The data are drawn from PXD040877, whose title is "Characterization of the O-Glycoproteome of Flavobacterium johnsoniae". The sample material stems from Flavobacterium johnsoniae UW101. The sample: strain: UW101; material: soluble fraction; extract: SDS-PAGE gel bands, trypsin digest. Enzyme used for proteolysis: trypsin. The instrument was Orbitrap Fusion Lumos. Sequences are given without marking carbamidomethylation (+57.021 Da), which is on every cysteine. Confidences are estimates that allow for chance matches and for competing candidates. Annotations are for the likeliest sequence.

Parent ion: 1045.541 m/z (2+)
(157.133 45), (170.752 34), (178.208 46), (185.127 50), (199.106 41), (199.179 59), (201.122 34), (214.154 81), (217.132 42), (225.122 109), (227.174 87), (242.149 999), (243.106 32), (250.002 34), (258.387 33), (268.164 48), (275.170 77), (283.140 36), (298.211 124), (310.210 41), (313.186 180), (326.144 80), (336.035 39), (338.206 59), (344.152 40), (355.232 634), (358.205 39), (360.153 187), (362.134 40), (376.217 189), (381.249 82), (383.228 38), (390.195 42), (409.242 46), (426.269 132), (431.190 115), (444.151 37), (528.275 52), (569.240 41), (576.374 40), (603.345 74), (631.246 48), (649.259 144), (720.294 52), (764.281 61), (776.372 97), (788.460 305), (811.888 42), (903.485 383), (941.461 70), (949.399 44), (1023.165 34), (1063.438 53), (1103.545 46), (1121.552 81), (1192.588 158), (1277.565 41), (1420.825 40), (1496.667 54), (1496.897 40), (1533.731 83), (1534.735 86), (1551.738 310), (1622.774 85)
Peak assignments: 275.170 y3, 376.217 y4, 603.345 y6, 788.460 y8, 903.485 y9, 1121.552 y10, 1192.588 y11, 1551.738 y14, 776.372 y14^2+, 1622.774 y15, 811.888 y15^2+, 242.149 b2, 355.232 b3, 201.122 y2-NH3, 358.205 y4-H2O, 1103.545 y10-H2O, 1533.731 y14-H2O, 225.122 b2-NH3, 338.206 b3-NH3, 214.154 a2, 157.133 int. LA-CO, 185.127 int. LA, 199.179 int. LL-CO, 227.174 int. LL, 298.211 int. LLA, 360.153 int. PFD, 426.269 int. QLLA, 431.190 int. APFD, 649.259 int. PFDAW(diox), 764.281 int. PFDAW(diox)D, 1534.735 y14-H2O 13C
Potential peptides:
1) LQLLAPFDAW(diox)DGKNITGAK [0.90]
Mods: dioxidation on W10; Calculated monoisotopic mass: 2089.0844 Da; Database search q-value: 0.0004; Protein: Aconitate hydratase A (Fjoh_1952, A5FII8)